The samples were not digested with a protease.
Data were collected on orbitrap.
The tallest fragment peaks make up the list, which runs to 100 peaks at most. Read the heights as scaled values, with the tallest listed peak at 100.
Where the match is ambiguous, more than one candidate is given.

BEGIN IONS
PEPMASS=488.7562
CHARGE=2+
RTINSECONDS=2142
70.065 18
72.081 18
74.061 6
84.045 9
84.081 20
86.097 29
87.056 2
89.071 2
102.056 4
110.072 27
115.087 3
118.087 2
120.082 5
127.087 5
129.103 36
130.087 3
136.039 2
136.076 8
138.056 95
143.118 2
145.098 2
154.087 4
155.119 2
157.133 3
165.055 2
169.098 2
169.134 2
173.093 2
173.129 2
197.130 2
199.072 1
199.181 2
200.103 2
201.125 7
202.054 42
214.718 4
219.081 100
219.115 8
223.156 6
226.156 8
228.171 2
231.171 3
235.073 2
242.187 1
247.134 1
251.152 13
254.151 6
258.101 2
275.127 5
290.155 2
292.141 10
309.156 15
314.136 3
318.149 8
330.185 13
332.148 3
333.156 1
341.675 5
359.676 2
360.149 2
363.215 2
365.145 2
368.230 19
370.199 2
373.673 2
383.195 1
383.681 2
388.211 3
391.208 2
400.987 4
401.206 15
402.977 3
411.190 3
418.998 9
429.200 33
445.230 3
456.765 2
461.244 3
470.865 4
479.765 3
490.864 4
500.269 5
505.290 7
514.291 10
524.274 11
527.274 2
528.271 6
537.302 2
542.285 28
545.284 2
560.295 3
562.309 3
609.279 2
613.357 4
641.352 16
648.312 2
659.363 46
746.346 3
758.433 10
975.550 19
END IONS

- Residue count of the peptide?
  9 amino acid residues.

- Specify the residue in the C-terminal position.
  Residue: valine (V).

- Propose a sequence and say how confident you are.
  AM(ox)VPGHHIV (confidence 99%)

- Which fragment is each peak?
  Imm-P (70.065), Imm-V (72.081), Imm-L/I (86.097), Imm-H (110.072), y1 (118.087), b2 (219.081), y2 (231.171), b3-64 (254.151), a3 (290.155), internal PGH (292.141), b3 (318.149), y6^2 (330.185), internal GHH (332.148), y3 (368.230), b7^2 (373.673), internal HHI (388.211), internal VPGH (391.208), internal PGHH (429.200), internal GHHI (445.230), y4 (505.290), internal PGHHI (542.285), b6-64 (545.284), y5 (562.309), b6 (609.279), y6 (659.363), b7 (746.346), y7 (758.433)